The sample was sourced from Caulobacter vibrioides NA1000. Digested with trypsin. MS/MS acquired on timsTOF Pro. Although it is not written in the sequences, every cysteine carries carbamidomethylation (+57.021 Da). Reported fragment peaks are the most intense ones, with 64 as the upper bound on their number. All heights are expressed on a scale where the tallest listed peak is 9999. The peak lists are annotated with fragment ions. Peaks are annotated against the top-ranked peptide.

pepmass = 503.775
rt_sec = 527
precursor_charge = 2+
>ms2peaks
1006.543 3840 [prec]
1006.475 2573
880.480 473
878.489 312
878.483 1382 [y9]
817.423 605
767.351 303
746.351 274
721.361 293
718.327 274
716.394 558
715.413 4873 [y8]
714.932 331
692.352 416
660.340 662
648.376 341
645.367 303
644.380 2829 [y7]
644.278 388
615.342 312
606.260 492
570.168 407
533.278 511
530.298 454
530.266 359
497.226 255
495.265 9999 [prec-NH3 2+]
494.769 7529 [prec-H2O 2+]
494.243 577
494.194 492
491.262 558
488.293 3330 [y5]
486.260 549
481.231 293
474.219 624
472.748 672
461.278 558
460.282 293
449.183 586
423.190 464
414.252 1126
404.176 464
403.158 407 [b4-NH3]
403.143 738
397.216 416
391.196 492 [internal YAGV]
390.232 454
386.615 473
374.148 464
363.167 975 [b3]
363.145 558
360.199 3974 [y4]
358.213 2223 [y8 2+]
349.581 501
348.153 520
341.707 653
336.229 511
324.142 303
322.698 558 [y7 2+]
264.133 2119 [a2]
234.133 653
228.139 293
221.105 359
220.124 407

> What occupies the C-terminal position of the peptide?
Arginine, i.e. R.

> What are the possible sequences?
QYAGVKGGAR
Assignment confidence: 99%
Other possibilities: none

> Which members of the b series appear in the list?
b3.

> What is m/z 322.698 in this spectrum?
Peak m/z 322.698 -> y7 2+: the last 7 residues (GVKGGAR), charge 2+.

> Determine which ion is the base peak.
m/z 495.265 is labelled prec-NH3 2+, which refers to the whole peptide after loss of ammonia.

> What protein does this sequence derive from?
2-oxoglutarate-dependent ethylene/succinate-forming enzyme (CCNA_00200, A0A0H3C4P2), residues 67 to 76.